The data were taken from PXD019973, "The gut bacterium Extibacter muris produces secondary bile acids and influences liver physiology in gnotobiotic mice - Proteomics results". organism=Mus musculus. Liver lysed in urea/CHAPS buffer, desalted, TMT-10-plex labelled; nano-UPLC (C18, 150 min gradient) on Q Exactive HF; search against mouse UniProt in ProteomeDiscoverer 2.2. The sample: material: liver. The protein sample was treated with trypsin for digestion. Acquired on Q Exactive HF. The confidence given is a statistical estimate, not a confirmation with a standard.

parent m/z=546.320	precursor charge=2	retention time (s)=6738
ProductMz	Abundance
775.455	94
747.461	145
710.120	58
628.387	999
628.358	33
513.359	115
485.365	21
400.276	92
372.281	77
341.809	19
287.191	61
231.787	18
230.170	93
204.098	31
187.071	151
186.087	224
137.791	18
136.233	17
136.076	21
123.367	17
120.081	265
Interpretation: (tmt)-GLLDFLQG
Estimated confidence: very high, 99%
Alternative assignments: none
Modifications: a TMT 6/10/11-plex tag on the N-terminus
Molecular formula: C48[13C]4H83N10[15N]O14
Bond coverage: 6 of 7
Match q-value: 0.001
From protein: Putative protein-lysine deacylase ABHD14B (Abhd14b, Q8VCR7)
Position in protein: 201-208
Taxon: Mus musculus
Measured neutral mass: 1090.625 Da
Stretches of unproven order: Q7-G8
Annotated peaks:
ion	m/z
Imm-F	120.081
y2-H2O	186.087
y2-NH3	187.071
y2	204.098
tag ion	230.170
b1	287.191
a2	372.281
b2	400.276
a3	485.365
b3	513.359
b4	628.387
a5	747.461
b5	775.455